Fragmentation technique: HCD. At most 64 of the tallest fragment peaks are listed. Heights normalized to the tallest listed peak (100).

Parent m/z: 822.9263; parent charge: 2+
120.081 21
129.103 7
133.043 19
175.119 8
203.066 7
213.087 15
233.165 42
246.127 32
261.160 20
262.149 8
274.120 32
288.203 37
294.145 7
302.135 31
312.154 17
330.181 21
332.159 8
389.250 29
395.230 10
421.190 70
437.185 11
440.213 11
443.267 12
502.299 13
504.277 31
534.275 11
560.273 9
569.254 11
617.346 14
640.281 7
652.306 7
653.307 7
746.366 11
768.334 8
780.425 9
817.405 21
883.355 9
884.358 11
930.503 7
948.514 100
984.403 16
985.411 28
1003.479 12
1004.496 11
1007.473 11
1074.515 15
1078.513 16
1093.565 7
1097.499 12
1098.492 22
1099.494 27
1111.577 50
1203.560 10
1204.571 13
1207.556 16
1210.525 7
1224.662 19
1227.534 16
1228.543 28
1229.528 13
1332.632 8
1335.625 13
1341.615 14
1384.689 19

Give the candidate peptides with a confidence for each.
FIC(+57.02)IYPAYLN(+0.98)NKK - 0.98

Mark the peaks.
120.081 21 immonium F
129.103 7 y1-H2O
133.043 19 immonium C(cam)
175.119 8 none
203.066 7 none
213.087 15 none
233.165 42 a2
246.127 32 none
261.160 20 b2
262.149 8 none
274.120 32 none
288.203 37 none
294.145 7 none
302.135 31 none
312.154 17 none
330.181 21 none
332.159 8 YPA internal
389.250 29 y3
395.230 10 none
421.190 70 b3
437.185 11 C(+57.02)IY internal
440.213 11 none
443.267 12 none
502.299 13 none
504.277 31 y4
534.275 11 b4
560.273 9 PAYLN(+0.98) internal
569.254 11 none
617.346 14 none
640.281 7 none
652.306 7 none
653.307 7 none
746.366 11 none
768.334 8 none
780.425 9 y6
817.405 21 none
883.355 9 none
884.358 11 none
930.503 7 none
948.514 100 y8
984.403 16 none
985.411 28 none
1003.479 12 none
1004.496 11 none
1007.473 11 none
1074.515 15 none
1078.513 16 none
1093.565 7 none
1097.499 12 none
1098.492 22 none
1099.494 27 none
1111.577 50 y9
1203.560 10 none
1204.571 13 none
1207.556 16 none
1210.525 7 none
1224.662 19 y10
1227.534 16 none
1228.543 28 none
1229.528 13 none
1332.632 8 none
1335.625 13 none
1341.615 14 none
1384.689 19 y11

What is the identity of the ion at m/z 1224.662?
Identity of m/z 1224.662: y10 - the last 10 residues (IYPAYLNNKK), charge 1+.

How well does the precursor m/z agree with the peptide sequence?
Compared with the calculated m/z (822.9264), the error amounts to -0.1 ppm.

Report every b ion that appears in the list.
b2, b3 and b4.

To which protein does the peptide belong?
Signal recognition particle 19 kDa protein (SRP19, P09132), residues 15 to 27.